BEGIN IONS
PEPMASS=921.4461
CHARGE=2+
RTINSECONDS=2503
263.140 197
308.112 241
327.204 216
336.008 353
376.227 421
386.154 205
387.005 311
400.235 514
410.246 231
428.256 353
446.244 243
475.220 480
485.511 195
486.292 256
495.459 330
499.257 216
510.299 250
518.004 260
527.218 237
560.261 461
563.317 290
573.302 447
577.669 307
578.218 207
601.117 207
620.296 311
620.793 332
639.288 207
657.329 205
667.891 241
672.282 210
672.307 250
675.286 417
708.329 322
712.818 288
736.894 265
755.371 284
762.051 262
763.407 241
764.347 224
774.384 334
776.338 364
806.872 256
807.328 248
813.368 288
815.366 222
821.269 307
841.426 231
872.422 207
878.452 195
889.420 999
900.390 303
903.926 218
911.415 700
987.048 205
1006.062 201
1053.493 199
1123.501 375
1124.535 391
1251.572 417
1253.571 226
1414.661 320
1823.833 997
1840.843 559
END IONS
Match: VLNTYQAYLTDC[Carbamidomethyl]PQR
Assignment confidence: almost certain
Error: -0.1 ppm
Share of listed intensity explained: 28%
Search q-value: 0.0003
From protein: proline dehydrogenase (CHLRE_16g648350v5, A0A2K3CSN7)
Observed mass: 1840.878 Da
Assigned peaks:
  327.204 b(3)
  400.235 y(3)
  410.246 b(4)-H2O
  428.256 b(4)
  560.261 y(4)
  573.302 b(5)-H2O
  675.286 y(5)
  776.338 y(6)
  806.872 y(13)-NH3²⁺
  815.366 y(13)²⁺
  889.420 y(7)
  1123.501 y(9)
  1251.572 y(10)
  1414.661 y(11)

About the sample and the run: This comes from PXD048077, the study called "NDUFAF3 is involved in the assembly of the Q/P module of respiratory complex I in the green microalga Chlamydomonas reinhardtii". Organism: Chlamydomonas reinhardtii. Sample conditions: material: purified mitochondria; extract: immunoprecipitation eluate. Proteins were proteolysed with trypsin. Note that the instrument was Q Exactive.